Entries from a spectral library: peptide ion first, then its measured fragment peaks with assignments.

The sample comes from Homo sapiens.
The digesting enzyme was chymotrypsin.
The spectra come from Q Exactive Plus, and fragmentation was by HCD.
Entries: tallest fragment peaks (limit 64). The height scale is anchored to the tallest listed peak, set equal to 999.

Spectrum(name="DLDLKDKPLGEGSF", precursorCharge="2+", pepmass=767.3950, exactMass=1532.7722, ms2=[(344.14,999,"b3"),(201.12,965,"a2"),(129.10,777),(120.08,760,"imm. F"),(229.12,547,"b2"),(166.09,410,"y1"),(706.34,375,"y7"),(1077.56,352,"y10"),(949.46,311,"y9"),(200.14,310),(345.14,294),(595.83,279,"y11^2"),(228.13,266),(136.08,262),(182.08,258),(573.27,251),(253.12,227,"y2"),(1000.42,227),(312.15,222),(110.07,212),(377.15,212),(618.29,182),(505.20,180),(303.15,178),(550.25,172),(758.88,170,"p-NH3^2"),(213.09,167),(758.39,159,"p-H2O^2"),(187.07,157,"int. GE"),(1078.55,152),(1099.47,151),(1100.49,140),(343.16,140),(102.06,138,"imm. E"),(262.12,135),(457.23,134,"b4"),(653.33,133,"y12^2"),(159.09,133),(230.11,132),(460.18,130),(1038.57,129,"b9"),(385.17,128),(229.15,128),(488.18,127),(834.43,126,"y8"),(1194.55,125),(700.35,122,"b6"),(101.07,120),(210.03,120),(263.14,117),(1140.58,113),(996.52,112),(143.12,105),(226.12,104),(596.26,104),(244.09,101,"int. GEG"),(983.54,101),(277.12,99),(183.15,99),(242.19,99,"int. LK"),(258.11,98),(230.08,97),(904.96,96),(699.37,96)])
Confidence in the match: 99%

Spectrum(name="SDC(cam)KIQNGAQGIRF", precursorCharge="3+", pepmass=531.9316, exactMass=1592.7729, ms2=[(620.35,999,"y5"),(585.31,984),(492.29,885,"y4"),(129.10,829),(157.06,462),(203.07,355,"b2"),(175.07,339,"a2"),(136.08,330),(603.32,290,"y5-NH3"),(748.41,290,"y7"),(101.07,254,"imm. Q"),(862.45,251,"y8"),(586.32,235),(691.39,231,"y6"),(886.49,208),(696.36,203,"y12^2"),(133.04,195,"imm. C(cam)"),(182.08,190),(513.95,185),(120.08,183,"imm. F"),(322.19,181,"y2"),(289.13,176,"int. C(cam)K"),(301.67,172),(705.41,156),(513.33,155),(226.15,134),(166.09,131,"y1"),(110.07,130),(115.05,125),(990.51,123,"y9"),(402.22,121,"int. C(cam)KI"),(604.28,117,"b5"),(687.85,112,"y12-NH3^2"),(616.35,109,"y11^2"),(363.10,109,"b3"),(165.05,103),(1103.59,101,"y10"),(732.33,88,"b6"),(316.13,85),(131.08,85),(452.20,79,"b8^2"),(602.35,77),(473.29,76),(649.35,74),(129.07,73,"int. GA"),(435.27,73,"y3"),(355.20,72),(438.25,71),(345.22,69),(305.16,68,"y2-NH3"),(474.23,68),(577.31,67),(474.49,67),(272.11,64),(276.06,64,"int. DC(cam)"),(271.12,62),(568.28,61),(172.07,61,"int. NG"),(973.48,60,"y9-NH3"),(102.06,58),(104.05,58),(527.25,57),(288.65,56),(633.32,56)])
Confidence in the match: 99%

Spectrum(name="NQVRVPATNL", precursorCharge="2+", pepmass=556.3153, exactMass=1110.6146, ms2=[(229.15,999),(129.10,604),(981.51,504),(866.48,398,"b8"),(597.35,349,"b5"),(243.11,348,"b2"),(765.44,302,"b7"),(120.08,285),(110.07,274),(882.45,268),(869.52,252,"y8"),(132.08,251),(498.27,243,"b4"),(848.48,228,"b8-H2O"),(980.53,218,"b9"),(246.14,213,"y2"),(229.12,182,"y2-NH3"),(226.08,178,"b2-NH3"),(132.10,175,"y1"),(216.10,159),(212.09,140),(515.28,138,"y5"),(770.45,137,"y7"),(838.49,136,"a8"),(166.09,131),(569.35,129,"a5"),(441.73,115),(737.45,109,"a7"),(822.46,106),(854.45,106),(849.47,104,"b8-NH3"),(881.45,102),(240.13,97),(580.32,94,"b5-NH3"),(427.73,93),(739.42,87),(552.95,86),(284.16,81),(612.33,79),(499.26,79),(187.11,78),(745.38,77),(136.08,75),(169.10,75),(553.29,72),(482.26,71,"b9-NH3^2"),(115.09,70),(865.43,70),(558.29,67),(731.37,67),(385.17,67),(200.14,65),(744.38,62),(228.13,60,"y2-H2O"),(852.49,59,"y8-NH3"),(963.50,58,"b9-NH3"),(342.18,58,"b3"),(964.48,57),(424.74,57,"b8-H2O^2"),(226.12,55),(330.17,55,"y3-NH3"),(198.09,53),(173.13,53),(584.29,53)])
Confidence in the match: 99%

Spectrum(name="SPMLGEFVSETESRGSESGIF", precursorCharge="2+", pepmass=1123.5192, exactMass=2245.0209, ms2=[(1385.62,999,"y13"),(104.05,931,"imm. M"),(316.13,816,"b3"),(1484.69,475,"y14"),(429.22,471,"b4"),(615.28,468,"b6"),(1817.82,453,"y17"),(1631.76,387,"y15"),(185.09,378,"b2"),(762.35,361,"b7"),(298.12,340,"b3-H2O"),(1169.54,312,"y11"),(401.22,294,"a4"),(157.10,288,"a2"),(861.42,277,"b8"),(939.45,245,"y9"),(229.10,225,"int. PM"),(486.24,216,"b5"),(342.18,195,"int. PML"),(1298.59,195,"y12"),(597.27,176,"b6-H2O"),(528.25,166,"int. PMLGE"),(734.35,142,"a7"),(744.34,141,"b7-H2O"),(1068.50,140,"y10"),(166.05,132),(1760.80,129,"y16"),(587.29,128,"a6"),(120.08,122,"imm. F"),(201.11,122,"int. PM-CO"),(975.93,104,"b19-NH3^2"),(265.12,99),(411.21,99,"b4-H2O"),(843.41,96,"b8-H2O"),(334.14,96,"int. GEF"),(1930.91,95,"y18"),(468.23,91,"b5-H2O"),(675.32,88,"int. PMLGEF"),(217.14,88,"int. ML-CO"),(171.11,87,"int. LG"),(300.16,86,"int. LGE"),(1220.54,82),(258.15,78,"int. SGI"),(774.38,77),(833.42,75,"a8"),(984.44,74,"b19^2"),(1466.68,72,"y14-H2O"),(852.42,70,"y8"),(1652.75,70),(975.43,69,"b19-H2O^2"),(447.22,69,"int. LGEF"),(1041.48,68),(1367.61,63,"y13-H2O"),(1027.48,61),(1115.01,59,"p-NH3^2"),(245.13,58,"int. ML"),(201.12,58),(1107.45,57),(279.17,57,"y2"),(166.09,56,"y1"),(228.13,56),(288.14,56,"a3"),(2062.95,56,"b20-H2O"),(1192.55,56)])
Confidence in the match: 99%